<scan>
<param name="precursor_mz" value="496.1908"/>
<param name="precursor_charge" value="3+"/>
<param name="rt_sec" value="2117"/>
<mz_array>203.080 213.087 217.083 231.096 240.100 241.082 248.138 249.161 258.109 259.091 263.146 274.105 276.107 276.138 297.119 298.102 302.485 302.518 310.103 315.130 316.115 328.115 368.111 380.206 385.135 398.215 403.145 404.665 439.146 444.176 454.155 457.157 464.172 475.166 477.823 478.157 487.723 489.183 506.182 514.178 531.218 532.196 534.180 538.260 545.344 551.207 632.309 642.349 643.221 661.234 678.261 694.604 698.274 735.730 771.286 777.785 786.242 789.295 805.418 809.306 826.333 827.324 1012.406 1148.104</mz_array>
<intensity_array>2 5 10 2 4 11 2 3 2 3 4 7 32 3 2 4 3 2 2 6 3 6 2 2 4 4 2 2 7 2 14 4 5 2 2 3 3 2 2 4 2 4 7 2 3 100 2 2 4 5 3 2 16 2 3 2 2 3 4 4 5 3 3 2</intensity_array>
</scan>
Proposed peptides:
  EESEGEQFPGC[+119.0041]R (prob. 85%)
Chemical formula: C58H87N17O25S2
Intensity explained: 74%
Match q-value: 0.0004
Protein match: Spondin-1 (SPON1, Q9HCB6)
Taxon: Homo sapiens
Neutral mass: 1485.551 Da
Residues whose order the peaks leave open: S3-E4, G10-R12
Annotated peaks: int. ES at 217.083; a2 at 231.096; int. EQ-H2O at 240.100; b2-H2O at 241.082; int. EQ at 258.109; b2 at 259.091; int. SEG at 274.105; y4^2+ at 276.107; int. GEQ-H2O at 297.119; int. EGE-H2O at 298.102; int. GEQ at 315.130; int. EGE at 316.115; b3-H2O at 328.115; int. ESEG at 403.145; int. EGEQ at 444.176; y3 at 454.155; b4-H2O at 457.157; b4 at 475.166; b5-H2O at 514.178; b5 at 532.196; y4-NH3 at 534.180; y4 at 551.207; b6-H2O at 643.221; b6 at 661.234; y5 at 698.274; b7-H2O at 771.286; b7 at 789.295; y6-NH3 at 809.306; y6 at 826.333; y8 at 1012.406

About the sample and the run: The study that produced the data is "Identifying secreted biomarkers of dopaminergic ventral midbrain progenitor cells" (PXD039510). Origin (species): Homo sapiens. Experimental condition: method: label-free LC-MS/MS, Q Exactive HF-X. Proteins were digested with trypsin. Peptides were fragmented with HCD.